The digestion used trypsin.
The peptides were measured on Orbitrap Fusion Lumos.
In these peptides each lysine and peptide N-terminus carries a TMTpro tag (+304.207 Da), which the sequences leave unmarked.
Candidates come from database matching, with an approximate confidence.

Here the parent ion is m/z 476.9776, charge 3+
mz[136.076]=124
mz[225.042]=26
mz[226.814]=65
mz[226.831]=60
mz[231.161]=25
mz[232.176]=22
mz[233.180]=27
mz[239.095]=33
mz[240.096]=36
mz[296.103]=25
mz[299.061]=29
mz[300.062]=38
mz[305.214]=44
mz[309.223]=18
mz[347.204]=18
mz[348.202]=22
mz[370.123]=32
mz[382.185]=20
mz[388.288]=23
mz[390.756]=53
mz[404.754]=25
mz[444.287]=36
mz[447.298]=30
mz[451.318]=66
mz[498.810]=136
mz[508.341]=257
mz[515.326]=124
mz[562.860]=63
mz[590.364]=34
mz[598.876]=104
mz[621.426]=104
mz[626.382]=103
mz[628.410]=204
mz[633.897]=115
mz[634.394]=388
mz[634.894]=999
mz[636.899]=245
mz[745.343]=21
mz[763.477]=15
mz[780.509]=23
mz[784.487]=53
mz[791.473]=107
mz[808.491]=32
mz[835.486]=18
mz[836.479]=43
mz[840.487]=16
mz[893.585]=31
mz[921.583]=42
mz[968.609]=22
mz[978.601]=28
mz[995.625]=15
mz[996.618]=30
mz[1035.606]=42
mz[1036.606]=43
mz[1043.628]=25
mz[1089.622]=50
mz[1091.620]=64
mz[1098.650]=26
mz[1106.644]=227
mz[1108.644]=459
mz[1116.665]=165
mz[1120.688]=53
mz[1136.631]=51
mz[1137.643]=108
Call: RALYLGK 98%
Chemical formula: C54[13C]14H115N13[15N]4O15 | Error: +0.0 ppm | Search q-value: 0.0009 | Precursor neutral mass: 1427.911 Da
Fragment annotation: 136.08 -> imm Y | 231.16 -> b1++ | 305.21 -> tag ion | 404.75 -> b4++ | 451.32 -> y1 | 508.34 -> y2 | 515.33 -> b2-NH3 | 621.43 -> y3 | 628.41 -> b3-NH3 | 780.51 -> a4 | 784.49 -> y4 | 791.47 -> b4-NH3 | 808.49 -> b4 | 893.59 -> a5 | 921.58 -> b5 | 968.61 -> y6 | 978.60 -> b6